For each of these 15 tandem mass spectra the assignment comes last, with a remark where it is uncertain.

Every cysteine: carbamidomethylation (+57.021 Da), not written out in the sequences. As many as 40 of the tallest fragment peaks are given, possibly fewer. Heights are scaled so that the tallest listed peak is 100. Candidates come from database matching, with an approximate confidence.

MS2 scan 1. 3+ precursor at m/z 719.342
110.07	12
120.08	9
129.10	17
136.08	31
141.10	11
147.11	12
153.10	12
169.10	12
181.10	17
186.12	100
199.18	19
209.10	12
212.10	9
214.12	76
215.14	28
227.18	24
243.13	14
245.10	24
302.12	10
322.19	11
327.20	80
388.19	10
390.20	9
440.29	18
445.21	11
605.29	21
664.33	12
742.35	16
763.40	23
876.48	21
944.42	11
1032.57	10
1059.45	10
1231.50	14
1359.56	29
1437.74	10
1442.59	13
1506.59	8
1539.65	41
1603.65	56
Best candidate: NVLLLPM(ox)GAGDDMAHSQNEK 99%
Molecular formula: C89H146N26O32S2
Fragment ions: 110.07 [imm. H] | 129.10 [y1-H2O] | 147.11 [y1] | 186.12 [a2] | 199.18 [int LL-CO] | 209.10 [int AH] | 214.12 [b2] | 227.18 [int LL] | 245.10 [int PM(ox)] | 302.12 [int PM(ox)G] | 327.20 [b3] | 390.20 [y3] | 440.29 [b4] | 605.29 [y5] | 742.35 [y6] | 944.42 [y8] | 1059.45 [y9] | 1231.50 [y11] | 1359.56 [y13] | 1442.59 [y14-CH4SO] | 1506.59 [y14] | 1539.65 [y15-CH4SO] | 1603.65 [y15]

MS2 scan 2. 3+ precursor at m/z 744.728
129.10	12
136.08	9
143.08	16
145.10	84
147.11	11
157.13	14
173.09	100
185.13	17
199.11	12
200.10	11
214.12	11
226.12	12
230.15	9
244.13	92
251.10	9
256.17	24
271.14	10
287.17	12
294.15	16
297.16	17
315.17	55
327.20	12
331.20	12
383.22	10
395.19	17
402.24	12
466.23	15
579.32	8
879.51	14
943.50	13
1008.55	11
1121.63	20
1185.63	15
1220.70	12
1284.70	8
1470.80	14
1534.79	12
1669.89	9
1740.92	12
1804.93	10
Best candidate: TAAAIAAQSYVLEHNLLATM(ox)K 99%
Molecular formula: C98H162N26O31S
Fragment ions: 129.10 [y1-H2O] | 136.08 [imm. Y] | 143.08 [int AA] | 145.10 [a2] | 147.11 [y1] | 157.13 [int AI-CO] | 173.09 [b2] | 185.13 [int AI] | 200.10 [int AQ] | 214.12 [int AAA] | 226.12 [b3-H2O] | 230.15 [y2-CH4SO] | 244.13 [b3] | 251.10 [int SY] | 256.17 [int AAI] | 271.14 [int AAQ] | 287.17 [a4] | 294.15 [y2] | 297.16 [b4-H2O] | 315.17 [b4] | 327.20 [int AAAI] | 331.20 [y3-CH4SO] | 395.19 [y3] | 402.24 [y4-CH4SO] | 466.23 [y4] | 579.32 [y5] | 879.51 [y8-CH4SO] | 943.50 [y8] | 1008.55 [y9-CH4SO] | 1121.63 [y10-CH4SO] | 1185.63 [y10] | 1220.70 [y11-CH4SO] | 1284.70 [y11] | 1470.80 [y13-CH4SO] | 1534.79 [y13] | 1669.89 [y15-CH4SO] | 1740.92 [y16-CH4SO] | 1804.93 [y16]

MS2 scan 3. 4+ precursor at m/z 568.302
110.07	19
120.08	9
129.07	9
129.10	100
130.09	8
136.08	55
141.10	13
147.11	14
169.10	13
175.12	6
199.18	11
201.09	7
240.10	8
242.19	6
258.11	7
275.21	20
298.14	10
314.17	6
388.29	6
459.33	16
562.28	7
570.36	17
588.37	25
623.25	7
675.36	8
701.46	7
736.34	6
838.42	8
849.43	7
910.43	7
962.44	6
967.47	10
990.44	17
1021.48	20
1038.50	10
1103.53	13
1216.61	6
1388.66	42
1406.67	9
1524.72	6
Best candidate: EQKPEVCHLLGDYLEAIKK 90%
Molecular formula: C101H164N26O31S
Fragment ions: 110.07 [imm. H] | 129.10 [y1-H2O] | 130.09 [y1-NH3] | 136.08 [imm. Y] | 147.11 [y1] | 201.09 [int EA] | 240.10 [b2-H2O] | 242.19 [int IK] | 258.11 [b2] | 275.21 [y2] | 298.14 [b5-NH3 2+] | 314.17 [int LEA] | 388.29 [y3] | 459.33 [y4] | 570.36 [y5-H2O] | 588.37 [y5] | 701.46 [y6] | 736.34 [int PEVCHL] | 990.44 [b8-H2O] | 1103.53 [b9-H2O] | 1216.61 [b10-H2O] | 1388.66 [b12-H2O] | 1406.67 [b12]

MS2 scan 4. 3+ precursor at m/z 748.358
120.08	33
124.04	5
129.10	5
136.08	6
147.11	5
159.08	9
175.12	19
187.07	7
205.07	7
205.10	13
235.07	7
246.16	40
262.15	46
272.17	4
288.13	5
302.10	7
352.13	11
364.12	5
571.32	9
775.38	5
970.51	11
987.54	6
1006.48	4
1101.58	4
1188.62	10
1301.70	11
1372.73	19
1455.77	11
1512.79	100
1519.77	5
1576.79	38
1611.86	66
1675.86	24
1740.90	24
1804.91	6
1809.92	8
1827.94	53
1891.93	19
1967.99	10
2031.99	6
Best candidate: FGM(ox)SEVGM(ox)ALSNPYRPVEAR 99%
Molecular formula: C96H151N27O31S2
Fragment ions: 120.08 [imm. F] | 136.08 [imm. Y] | 175.12 [y1] | 205.07 [int GM(ox)] | 205.10 [b2] | 235.07 [int M(ox)S] | 246.16 [y2] | 288.13 [b3-CH4SO] | 352.13 [b3] | 364.12 [int M(ox)SE] | 571.32 [y5] | 970.51 [y8-NH3] | 987.54 [y8] | 1101.58 [y9] | 1188.62 [y10] | 1301.70 [y11] | 1372.73 [y12] | 1455.77 [y13-CH4SO] | 1512.79 [y14-CH4SO] | 1519.77 [y13] | 1576.79 [y14] | 1611.86 [y15-CH4SO] | 1675.86 [y15] | 1740.90 [y16-CH4SO] | 1804.91 [y16] | 1827.94 [y17-CH4SO] | 1891.93 [y17] | 2031.99 [y19-CH4SO]

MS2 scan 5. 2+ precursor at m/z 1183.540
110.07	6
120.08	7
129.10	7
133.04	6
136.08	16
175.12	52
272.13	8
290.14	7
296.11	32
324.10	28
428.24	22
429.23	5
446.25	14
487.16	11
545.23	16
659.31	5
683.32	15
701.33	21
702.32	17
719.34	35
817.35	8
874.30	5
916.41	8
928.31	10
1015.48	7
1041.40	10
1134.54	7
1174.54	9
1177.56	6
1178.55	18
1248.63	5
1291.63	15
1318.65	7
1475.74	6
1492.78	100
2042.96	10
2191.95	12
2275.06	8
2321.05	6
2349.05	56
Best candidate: CYYGNTDAIIYVVDSADRDR 90%
Molecular formula: C101H152N28O36S
Fragment ions: 133.04 [a1] | 136.08 [imm. Y] | 175.12 [y1] | 272.13 [y2-H2O] | 290.14 [y2] | 296.11 [a2] | 324.10 [b2] | 428.24 [y3-H2O] | 429.23 [y3-NH3] | 446.25 [y3] | 487.16 [b3] | 701.33 [y6-H2O] | 702.32 [y6-NH3] | 719.34 [y6] | 817.35 [y7-NH3] | 874.30 [b7] | 916.41 [y8-NH3] | 928.31 [b8-NH3] | 1015.48 [y9-NH3] | 1041.40 [b9-NH3] | 1174.54 [precursor-H2O 2+] | 1177.56 [y10-H2O] | 1178.55 [y10-NH3] | 1291.63 [y11-NH3] | 1475.74 [y13-NH3] | 1492.78 [y13] | 2042.96 [y18] | 2191.95 [b19]

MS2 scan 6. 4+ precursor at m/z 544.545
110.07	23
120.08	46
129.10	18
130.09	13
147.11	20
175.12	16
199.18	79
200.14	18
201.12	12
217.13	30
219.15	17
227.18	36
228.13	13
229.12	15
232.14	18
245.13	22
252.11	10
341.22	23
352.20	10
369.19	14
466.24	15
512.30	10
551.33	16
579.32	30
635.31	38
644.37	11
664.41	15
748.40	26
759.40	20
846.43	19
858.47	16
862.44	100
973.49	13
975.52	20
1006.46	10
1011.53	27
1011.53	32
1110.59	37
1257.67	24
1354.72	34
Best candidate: TLHNLLEPFVFERPYATK 90%
Molecular formula: C103H155N25O27
Fragment ions: 110.07 [imm. H] | 120.08 [imm. F] | 129.10 [y1-H2O] | 130.09 [y1-NH3] | 147.11 [y1] | 341.22 [int NLL] | 352.20 [b3] | 466.24 [b4] | 551.33 [a5] | 579.32 [b5] | 1011.53 [y8] | 1110.59 [y9] | 1257.67 [y10] | 1354.72 [y11]

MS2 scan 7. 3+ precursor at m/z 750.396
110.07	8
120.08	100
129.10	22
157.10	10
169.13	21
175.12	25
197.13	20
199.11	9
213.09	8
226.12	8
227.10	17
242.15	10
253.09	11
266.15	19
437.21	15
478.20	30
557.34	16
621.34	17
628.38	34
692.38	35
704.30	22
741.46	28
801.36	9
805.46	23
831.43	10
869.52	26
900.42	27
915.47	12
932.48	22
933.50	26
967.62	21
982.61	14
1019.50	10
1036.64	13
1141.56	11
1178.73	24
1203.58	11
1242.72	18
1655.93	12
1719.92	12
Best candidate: GVFPEPQHDPVIQIASM(ox)VIR 90%
Molecular formula: C101H161N27O29S
Fragment ions: 110.07 [imm. H] | 120.08 [imm. F] | 129.10 [a2] | 157.10 [b2] | 175.12 [y1] | 478.20 [int PQHD] | 557.34 [y5-CH4SO] | 621.34 [y5] | 628.38 [y6-CH4SO] | 692.38 [y6] | 704.30 [int PEPQHD] | 741.46 [y7-CH4SO] | 805.46 [y7] | 869.52 [y8-CH4SO] | 982.61 [y9-CH4SO] | 1178.73 [y11-CH4SO] | 1203.58 [b11] | 1242.72 [y11] | 1655.93 [y15-CH4SO] | 1719.92 [y15]

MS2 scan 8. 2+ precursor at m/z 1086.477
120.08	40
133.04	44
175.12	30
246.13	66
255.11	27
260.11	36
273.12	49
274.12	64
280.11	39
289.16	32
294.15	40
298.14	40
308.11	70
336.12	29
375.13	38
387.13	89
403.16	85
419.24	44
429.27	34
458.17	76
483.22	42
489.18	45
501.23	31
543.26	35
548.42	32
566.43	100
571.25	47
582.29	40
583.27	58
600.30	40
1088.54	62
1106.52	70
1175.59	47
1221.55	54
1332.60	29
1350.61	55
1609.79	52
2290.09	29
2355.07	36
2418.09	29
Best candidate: CLEFCIQDGQFNELENR 90%
Molecular formula: C91H138N26O32S2
Fragment ions: 120.08 [imm. F] | 133.04 [a1] | 175.12 [y1] | 246.13 [a2] | 274.12 [b2] | 289.16 [y2] | 403.16 [b3] | 1106.52 [y9] | 1221.55 [y10]

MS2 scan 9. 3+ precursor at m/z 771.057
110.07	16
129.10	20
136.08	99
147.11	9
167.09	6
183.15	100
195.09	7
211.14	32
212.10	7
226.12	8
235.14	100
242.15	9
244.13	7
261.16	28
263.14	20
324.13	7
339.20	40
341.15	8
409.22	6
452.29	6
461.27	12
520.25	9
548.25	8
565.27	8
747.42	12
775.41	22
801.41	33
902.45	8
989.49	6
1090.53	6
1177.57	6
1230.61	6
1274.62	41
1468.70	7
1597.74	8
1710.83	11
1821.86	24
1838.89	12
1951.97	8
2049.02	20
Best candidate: YVPIQIEGHPSTSTPNESLNK 99%
Molecular formula: C101H159N27O35 | From protein: SFRICE_003375 (SFRICE_003375, A0A2H1V9S4) | Protein positions: 76-96 | Species: Spodoptera frugiperda
Fragment ions: 110.07 [imm. H] | 129.10 [y1-H2O] | 136.08 [imm. Y] | 147.11 [y1] | 167.09 [int GH-CO] | 183.15 [int PI-CO] | 195.09 [int GH] | 211.14 [int PI] | 212.10 [int PN] | 235.14 [a2] | 242.15 [int IQ] | 244.13 [y2-NH3] | 261.16 [y2] | 263.14 [b2] | 324.13 [int EGH] | 339.20 [int PIQ] | 341.15 [int PNE] | 452.29 [int PIQI] | 461.27 [y4] | 801.41 [y7] | 989.49 [y9] | 1090.53 [y10] | 1177.57 [y11] | 1274.62 [y12] | 1468.70 [y14] | 1597.74 [y15] | 1710.83 [y16] | 1821.86 [y17-NH3] | 1838.89 [y17] | 1951.97 [y18] | 2049.02 [y19]

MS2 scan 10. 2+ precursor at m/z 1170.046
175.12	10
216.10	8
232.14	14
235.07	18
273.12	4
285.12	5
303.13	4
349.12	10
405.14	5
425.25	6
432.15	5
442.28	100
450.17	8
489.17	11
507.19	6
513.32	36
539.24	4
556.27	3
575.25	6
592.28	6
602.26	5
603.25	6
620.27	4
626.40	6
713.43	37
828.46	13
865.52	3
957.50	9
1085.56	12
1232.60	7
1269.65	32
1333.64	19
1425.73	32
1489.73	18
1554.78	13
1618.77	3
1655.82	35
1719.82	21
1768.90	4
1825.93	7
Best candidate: M(ox)SNTGITEGVTM(ox)QEDSLAPLGR 99%
Molecular formula: C94H159N27O38S2 | From protein: Condensin complex subunit 3 isoform X1 (LOC118274883, A0A9R0DT66) | Protein positions: 912-933 | Species: Spodoptera frugiperda
Fragment ions: 175.12 [y1] | 216.10 [int NT] | 232.14 [y2] | 235.07 [b2] | 273.12 [int NTG] | 285.12 [b3-CH4SO] | 303.13 [int SNT] | 349.12 [b3] | 425.25 [y4-NH3] | 432.15 [b4-H2O] | 442.28 [y4] | 450.17 [b4] | 489.17 [b5-H2O] | 507.19 [b5] | 513.32 [y5] | 556.27 [b6-CH4SO] | 592.28 [a6] | 602.26 [b6-H2O] | 603.25 [b6-NH3] | 620.27 [b6] | 626.40 [y6] | 713.43 [y7] | 828.46 [y8] | 957.50 [y9] | 1085.56 [y10] | 1232.60 [y11] | 1269.65 [y12-CH4SO] | 1333.64 [y12] | 1425.73 [y14-CH4SO] | 1489.73 [y14] | 1554.78 [y15-CH4SO] | 1618.77 [y15] | 1655.82 [y16-CH4SO] | 1719.82 [y16] | 1825.93 [y18-CH4SO]

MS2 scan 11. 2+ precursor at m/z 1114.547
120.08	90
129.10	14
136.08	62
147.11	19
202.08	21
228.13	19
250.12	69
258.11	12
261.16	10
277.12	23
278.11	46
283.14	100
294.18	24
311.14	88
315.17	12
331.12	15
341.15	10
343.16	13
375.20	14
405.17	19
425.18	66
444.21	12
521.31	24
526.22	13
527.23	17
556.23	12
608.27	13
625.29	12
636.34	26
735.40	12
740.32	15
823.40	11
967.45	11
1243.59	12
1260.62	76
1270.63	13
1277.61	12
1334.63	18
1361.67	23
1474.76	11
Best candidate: YFLNSELTPENNAVDNLFK 99%
Molecular formula: C101H150N24O33
Fragment ions: 120.08 [imm. F] | 129.10 [y1-H2O] | 136.08 [imm. Y] | 147.11 [y1] | 202.08 [int NS] | 228.13 [int LN] | 261.16 [int FL] | 283.14 [a2] | 294.18 [y2] | 311.14 [b2] | 315.17 [int LNS] | 331.12 [int NSE] | 341.15 [int PEN] | 343.16 [int DNL] | 375.20 [int FLN] | 444.21 [int LNSE] | 521.31 [y4] | 608.27 [b5-NH3] | 625.29 [b5] | 636.34 [y5] | 735.40 [y6] | 1243.59 [y11-NH3] | 1260.62 [y11] | 1361.67 [y12] | 1474.76 [y13]

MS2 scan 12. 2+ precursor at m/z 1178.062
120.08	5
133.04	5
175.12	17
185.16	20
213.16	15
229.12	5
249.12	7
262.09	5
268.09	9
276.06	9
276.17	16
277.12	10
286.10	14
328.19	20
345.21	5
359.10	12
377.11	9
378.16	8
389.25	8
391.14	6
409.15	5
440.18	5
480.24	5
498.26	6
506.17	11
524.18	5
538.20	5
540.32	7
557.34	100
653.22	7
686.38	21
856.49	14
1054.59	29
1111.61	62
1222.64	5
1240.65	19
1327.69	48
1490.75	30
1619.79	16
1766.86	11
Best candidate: VIDCTFEYSEGPTGLEPALTR 99%
Molecular formula: C103H159N25O36S
Fragment ions: 120.08 [imm. F] | 133.04 [imm. C(cam)] | 175.12 [y1] | 185.16 [a2] | 213.16 [b2] | 229.12 [int ID] | 249.12 [int TF] | 262.09 [int CT] | 276.06 [int DC] | 276.17 [y2] | 277.12 [int FE] | 328.19 [b3] | 359.10 [int DCT-H2O] | 377.11 [int DCT] | 378.16 [int TFE] | 389.25 [y3] | 391.14 [int CTF-H2O] | 409.15 [int CTF] | 440.18 [int FEY] | 498.26 [int PTGLE] | 524.18 [int DCTF] | 538.20 [int CTFE] | 540.32 [y5-NH3] | 557.34 [y5] | 686.38 [y6] | 856.49 [y8] | 1054.59 [y10] | 1111.61 [y11] | 1222.64 [y12-H2O] | 1240.65 [y12] | 1327.69 [y13] | 1490.75 [y14] | 1619.79 [y15] | 1766.86 [y16]

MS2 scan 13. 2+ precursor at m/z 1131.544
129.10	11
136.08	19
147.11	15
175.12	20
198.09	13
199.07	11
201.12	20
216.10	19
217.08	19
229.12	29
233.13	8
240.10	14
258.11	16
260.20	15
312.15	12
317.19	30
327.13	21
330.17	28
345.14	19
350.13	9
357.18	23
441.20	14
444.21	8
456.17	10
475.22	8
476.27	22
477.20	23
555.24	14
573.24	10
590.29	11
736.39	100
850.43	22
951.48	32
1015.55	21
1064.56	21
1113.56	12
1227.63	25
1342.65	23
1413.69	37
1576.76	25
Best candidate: VEQSELYADYLTNPYSEIK 99%
Molecular formula: C102H152N22O36
Fragment ions: 129.10 [y1-H2O] | 136.08 [imm. Y] | 147.11 [y1] | 198.09 [int QS-H2O] | 199.07 [int SE-H2O] | 201.12 [a2] | 216.10 [int QS] | 217.08 [int SE] | 229.12 [b2] | 240.10 [int EQ-H2O] | 258.11 [int EQ] | 260.20 [y2] | 312.15 [int SEL-H2O] | 327.13 [int EQS-H2O] | 330.17 [int SEL] | 345.14 [int EQS] | 350.13 [int YAD] | 357.18 [b3] | 444.21 [b4] | 476.27 [y4] | 477.20 [int PYSE] | 555.24 [b5-H2O] | 590.29 [int PYSEI] | 736.39 [y6] | 850.43 [y7] | 951.48 [y8] | 1064.56 [y9] | 1227.63 [y10] | 1342.65 [y11] | 1413.69 [y12] | 1576.76 [y13]

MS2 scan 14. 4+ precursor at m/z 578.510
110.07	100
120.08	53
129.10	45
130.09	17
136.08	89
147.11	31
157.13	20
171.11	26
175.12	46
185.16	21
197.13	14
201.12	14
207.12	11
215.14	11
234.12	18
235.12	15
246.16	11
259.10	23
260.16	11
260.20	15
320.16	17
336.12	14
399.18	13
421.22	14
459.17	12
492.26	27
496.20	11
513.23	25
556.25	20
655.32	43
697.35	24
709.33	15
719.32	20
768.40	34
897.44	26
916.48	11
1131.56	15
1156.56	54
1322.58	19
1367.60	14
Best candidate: NFHMQYSHAPHELYAYM(ox)R 60% or something else 40%
Fragment ions: 110.07 [imm. H] | 120.08 [imm. F] | 136.08 [imm. Y] | 175.12 [y1] | 234.12 [a2] | 399.18 [b3] | 421.22 [y3-CH4SO] | 492.26 [y4-CH4SO] | 513.23 [y16 4+] | 556.25 [y4] | 655.32 [y5-CH4SO] | 719.32 [y5] | 1131.56 [y9-CH4SO]

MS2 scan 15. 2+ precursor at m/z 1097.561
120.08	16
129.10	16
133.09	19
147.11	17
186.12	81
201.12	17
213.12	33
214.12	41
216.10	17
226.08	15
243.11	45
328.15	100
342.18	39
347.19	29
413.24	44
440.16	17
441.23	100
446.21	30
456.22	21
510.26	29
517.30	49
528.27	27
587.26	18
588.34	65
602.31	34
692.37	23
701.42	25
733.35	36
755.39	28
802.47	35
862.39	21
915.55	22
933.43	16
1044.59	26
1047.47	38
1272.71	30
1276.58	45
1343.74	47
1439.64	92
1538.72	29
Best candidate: NVQNMTYADIELTIAGLAEK 99%
Molecular formula: C95H156N24O33S
Fragment ions: 129.10 [y1-H2O] | 147.11 [y1] | 186.12 [a2] | 214.12 [b2] | 342.18 [b3] | 347.19 [y3] | 456.22 [b4] | 517.30 [y5] | 587.26 [b5] | 588.34 [y6] | 701.42 [y7] | 802.47 [y8] | 915.55 [y9] | 1044.59 [y10] | 1272.71 [y12] | 1343.74 [y13]

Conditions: The study covers Spodoptera frugiperda and Trichoplusia ni. The protease here was trypsin. Charge deconvolution was applied to those fragments whose charge was readable.